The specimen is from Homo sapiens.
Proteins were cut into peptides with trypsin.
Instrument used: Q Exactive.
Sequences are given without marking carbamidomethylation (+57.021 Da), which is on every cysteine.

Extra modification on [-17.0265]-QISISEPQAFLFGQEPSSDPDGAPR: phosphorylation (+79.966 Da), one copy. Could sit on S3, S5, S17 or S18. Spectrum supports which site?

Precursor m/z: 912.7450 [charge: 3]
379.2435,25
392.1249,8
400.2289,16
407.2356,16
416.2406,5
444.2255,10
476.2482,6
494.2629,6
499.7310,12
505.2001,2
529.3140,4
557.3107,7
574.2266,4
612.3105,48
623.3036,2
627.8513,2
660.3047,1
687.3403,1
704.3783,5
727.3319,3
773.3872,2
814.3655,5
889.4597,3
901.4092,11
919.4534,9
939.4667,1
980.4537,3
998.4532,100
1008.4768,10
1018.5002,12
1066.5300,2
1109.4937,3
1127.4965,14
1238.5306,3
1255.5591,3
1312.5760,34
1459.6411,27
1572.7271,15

For b3 at 392.1249 and b4 at 505.2001, S3 gives a match and placement on S5 gives none. A modification at S3 accounts for y10 at 998.4532, y13 at 1312.5760 and y14 at 1459.6411, whereas one at S17 does not. Putting the modification on S3 matches y10 at 998.4532, y13 at 1312.5760 and y14 at 1459.6411; putting it on S18 does not. S3 is the modified position, so the peptide reads [-17.0265]-QIS[+79.9663]ISEPQAFLFGQEPSSDPDGAPR.

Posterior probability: 95%
Matched peaks:
392.1249	b3
400.2289	y4
407.2356	b4-98
444.2255	int(PQAF)
494.2629	b5-98
499.7310	y10^2
505.2001	b4
557.3107	int(PQAFL)
574.2266	b5-18
612.3105	y6
623.3036	b6-98
704.3783	int(PQAFLF)
727.3319	y7
814.3655	y8
901.4092	y9
919.4534	b9-98
980.4537	y10-18
998.4532	y10
1008.4768	y19^2
1066.5300	b10-98
1109.4937	y11-18
1127.4965	y11
1238.5306	y12-17
1255.5591	y12
1312.5760	y13
1459.6411	y14
1572.7271	y15